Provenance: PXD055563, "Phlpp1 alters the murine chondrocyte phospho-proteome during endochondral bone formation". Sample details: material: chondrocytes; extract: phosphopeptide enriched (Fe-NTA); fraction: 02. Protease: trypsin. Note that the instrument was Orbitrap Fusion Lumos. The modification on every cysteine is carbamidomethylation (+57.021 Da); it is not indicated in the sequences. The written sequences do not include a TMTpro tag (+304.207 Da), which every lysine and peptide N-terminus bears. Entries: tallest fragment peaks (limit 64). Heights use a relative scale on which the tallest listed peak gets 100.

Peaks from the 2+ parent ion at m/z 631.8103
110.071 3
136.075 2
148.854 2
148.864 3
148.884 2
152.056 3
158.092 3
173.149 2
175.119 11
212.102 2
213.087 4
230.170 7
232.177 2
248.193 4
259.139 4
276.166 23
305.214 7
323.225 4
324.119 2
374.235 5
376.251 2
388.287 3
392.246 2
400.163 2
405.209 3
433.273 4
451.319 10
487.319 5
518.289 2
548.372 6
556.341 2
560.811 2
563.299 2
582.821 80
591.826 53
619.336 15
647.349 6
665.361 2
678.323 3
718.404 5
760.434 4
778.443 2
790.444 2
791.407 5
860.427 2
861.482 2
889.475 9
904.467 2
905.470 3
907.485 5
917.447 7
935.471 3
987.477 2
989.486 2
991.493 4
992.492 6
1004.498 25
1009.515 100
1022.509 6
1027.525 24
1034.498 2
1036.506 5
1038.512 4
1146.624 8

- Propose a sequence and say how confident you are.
  S(+79.97)LCLETR 99%

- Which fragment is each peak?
  - 158.092: y1-NH3
- 175.119: y1
- 259.139: y2-NH3
- 276.166: y2
- 305.214: tag ion
- 405.209: y3
- 487.319: b2-H3PO4
- 518.289: y4
- 582.821: parent-H3PO4 2+
- 647.349: b3-H3PO4
- 678.323: y5
- 760.434: b4-H3PO4
- 791.407: y6
- 889.475: b5-H3PO4

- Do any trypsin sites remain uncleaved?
  No missed cleavages.

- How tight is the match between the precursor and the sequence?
  Referenced to the computed m/z of 631.8104, the error is -0.1 ppm.